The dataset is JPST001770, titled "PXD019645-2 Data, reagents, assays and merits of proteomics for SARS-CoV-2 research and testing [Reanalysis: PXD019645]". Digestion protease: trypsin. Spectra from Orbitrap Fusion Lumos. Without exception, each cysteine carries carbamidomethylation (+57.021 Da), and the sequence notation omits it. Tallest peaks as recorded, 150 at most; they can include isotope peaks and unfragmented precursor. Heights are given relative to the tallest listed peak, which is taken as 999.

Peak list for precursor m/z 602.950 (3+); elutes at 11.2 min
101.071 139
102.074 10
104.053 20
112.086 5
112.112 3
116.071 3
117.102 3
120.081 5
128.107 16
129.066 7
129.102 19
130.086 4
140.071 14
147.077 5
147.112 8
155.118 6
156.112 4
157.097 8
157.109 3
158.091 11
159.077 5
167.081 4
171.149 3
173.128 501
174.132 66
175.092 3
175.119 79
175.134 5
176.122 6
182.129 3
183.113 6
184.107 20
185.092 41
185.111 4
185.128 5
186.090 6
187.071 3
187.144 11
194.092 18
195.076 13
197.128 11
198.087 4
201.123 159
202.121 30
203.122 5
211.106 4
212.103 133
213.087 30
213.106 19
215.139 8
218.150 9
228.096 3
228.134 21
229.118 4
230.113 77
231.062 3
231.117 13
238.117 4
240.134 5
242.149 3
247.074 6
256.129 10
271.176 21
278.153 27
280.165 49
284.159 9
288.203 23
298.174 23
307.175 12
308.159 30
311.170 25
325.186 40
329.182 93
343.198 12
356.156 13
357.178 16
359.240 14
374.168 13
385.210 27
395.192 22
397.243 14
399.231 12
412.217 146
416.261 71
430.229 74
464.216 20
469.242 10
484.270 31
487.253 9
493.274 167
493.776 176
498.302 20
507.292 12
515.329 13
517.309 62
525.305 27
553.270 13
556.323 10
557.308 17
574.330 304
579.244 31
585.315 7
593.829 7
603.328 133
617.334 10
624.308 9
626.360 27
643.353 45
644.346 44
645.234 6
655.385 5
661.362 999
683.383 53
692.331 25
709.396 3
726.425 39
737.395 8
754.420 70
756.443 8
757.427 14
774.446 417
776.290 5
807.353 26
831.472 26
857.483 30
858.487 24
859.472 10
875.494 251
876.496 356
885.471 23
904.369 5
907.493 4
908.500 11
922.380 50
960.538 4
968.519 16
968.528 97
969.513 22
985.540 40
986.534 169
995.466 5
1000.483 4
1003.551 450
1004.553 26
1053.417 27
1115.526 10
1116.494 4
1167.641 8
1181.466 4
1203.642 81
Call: LRDLQGAMDDLDADMK
Certainty: 0.90
Mods: none; Formula: C73H123N21O28S2; Calculated monoisotopic mass: 1805.8288 Da; Matched intensity: 10%; Bonds covered: 11 of 15; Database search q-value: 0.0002
Assignments: 101.071 [Imm-Q], 102.074 [Imm-Q isotope], 104.053 [Imm-M], 112.086 [Imm-R-NH3], 129.102 [y1-H2O], 130.086 [y1-NH3], 147.112 [y1], 184.107 [b3-H2O++], 278.153 [y2], 464.216 [y4], 498.302 [b4], 579.244 [y5], 626.360 [b5], 655.385 [a6], 683.383 [b6], 692.331 [y6], 726.425 [a7], 737.395 [b7-NH3], 754.420 [b7], 807.353 [y7], 885.471 [b8], 904.369 [y8-H2O], 922.380 [y8], 1000.483 [b9], 1053.417 [y9], 1115.526 [b10], 1181.466 [y11]